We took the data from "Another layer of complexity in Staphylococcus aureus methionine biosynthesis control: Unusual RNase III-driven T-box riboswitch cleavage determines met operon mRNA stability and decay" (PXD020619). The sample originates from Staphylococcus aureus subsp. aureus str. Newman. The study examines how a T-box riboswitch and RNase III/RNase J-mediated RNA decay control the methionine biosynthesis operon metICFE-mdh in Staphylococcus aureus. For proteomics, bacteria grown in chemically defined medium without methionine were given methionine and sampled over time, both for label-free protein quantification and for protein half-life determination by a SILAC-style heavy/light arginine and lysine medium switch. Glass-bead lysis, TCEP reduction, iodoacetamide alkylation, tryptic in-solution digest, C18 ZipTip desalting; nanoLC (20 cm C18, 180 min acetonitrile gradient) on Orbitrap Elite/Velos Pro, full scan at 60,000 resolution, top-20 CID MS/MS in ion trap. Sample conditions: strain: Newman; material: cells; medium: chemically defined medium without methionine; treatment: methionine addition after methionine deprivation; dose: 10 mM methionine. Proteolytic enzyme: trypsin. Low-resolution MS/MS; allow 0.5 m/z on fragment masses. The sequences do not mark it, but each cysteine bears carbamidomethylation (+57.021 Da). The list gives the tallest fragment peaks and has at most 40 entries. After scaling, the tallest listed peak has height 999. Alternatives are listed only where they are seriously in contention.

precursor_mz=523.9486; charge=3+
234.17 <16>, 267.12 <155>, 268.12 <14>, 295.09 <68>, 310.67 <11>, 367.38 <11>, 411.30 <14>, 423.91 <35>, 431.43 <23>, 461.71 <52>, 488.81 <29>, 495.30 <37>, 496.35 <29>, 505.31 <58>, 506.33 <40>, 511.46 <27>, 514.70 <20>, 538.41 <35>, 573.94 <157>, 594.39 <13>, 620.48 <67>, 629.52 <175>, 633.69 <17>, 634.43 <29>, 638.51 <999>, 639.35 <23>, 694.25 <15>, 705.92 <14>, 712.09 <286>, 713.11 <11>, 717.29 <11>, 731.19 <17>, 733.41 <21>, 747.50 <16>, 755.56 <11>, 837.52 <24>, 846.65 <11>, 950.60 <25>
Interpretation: FFEAVDKLVTWSK (0.99)
PTMs: none
Molecular formula: C76H112N16O20
Calculated monoisotopic mass: 1568.8239 Da
Precursor mass error: +0.1 ppm
Share of listed intensity explained: 80%
Cleavages seen: 8 of 12
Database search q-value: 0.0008
Organism: Staphylococcus aureus
Assignments:
- a2, 267.12
- b2, 295.09
- y7++, 431.43
- y8++, 488.81
- b4, 495.30
- y9++, 538.41
- y10++, 573.94
- y5, 620.48
- y11-H2O++, 629.52
- y11++, 638.51
- y12++, 712.09
- y6, 733.41
- b7, 837.52
- b8, 950.60